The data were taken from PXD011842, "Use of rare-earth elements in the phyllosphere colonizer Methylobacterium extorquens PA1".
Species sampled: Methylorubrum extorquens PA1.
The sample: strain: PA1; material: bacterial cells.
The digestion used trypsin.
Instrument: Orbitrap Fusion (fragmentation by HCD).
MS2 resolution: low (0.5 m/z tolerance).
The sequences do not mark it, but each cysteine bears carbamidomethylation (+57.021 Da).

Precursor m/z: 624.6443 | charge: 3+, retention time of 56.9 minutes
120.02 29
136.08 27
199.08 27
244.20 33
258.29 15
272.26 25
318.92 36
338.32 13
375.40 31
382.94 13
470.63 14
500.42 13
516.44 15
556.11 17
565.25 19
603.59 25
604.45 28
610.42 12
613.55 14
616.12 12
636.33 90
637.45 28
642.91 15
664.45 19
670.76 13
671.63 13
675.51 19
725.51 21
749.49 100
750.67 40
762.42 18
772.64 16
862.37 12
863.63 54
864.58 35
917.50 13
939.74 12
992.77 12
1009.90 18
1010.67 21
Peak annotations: 120.02 -> immonium F; 244.20 -> y2; 318.92 -> b7++; 338.32 -> y7++; 375.40 -> b8++; 556.11 -> b11++; 565.25 -> b6; 636.33 -> b7; 637.45 -> b7 isotope; 671.63 -> b14++; 675.51 -> y7; 749.49 -> b8; 750.67 -> b8 isotope; 762.42 -> y8; 862.37 -> b9; 863.63 -> b18++ or y9; 1010.67 -> y10
Top candidate: HGSDPAAILFTSGSEGTPK
Estimated probability: 0.99
Alternative assignments: none in contention
Theoretical neutral mass: 1870.9061 Da | Mass error: +2.6 ppm | Share of listed intensity explained: 58% | Bonds covered: 8 of 18 | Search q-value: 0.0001 | Observed mass: 1870.911 Da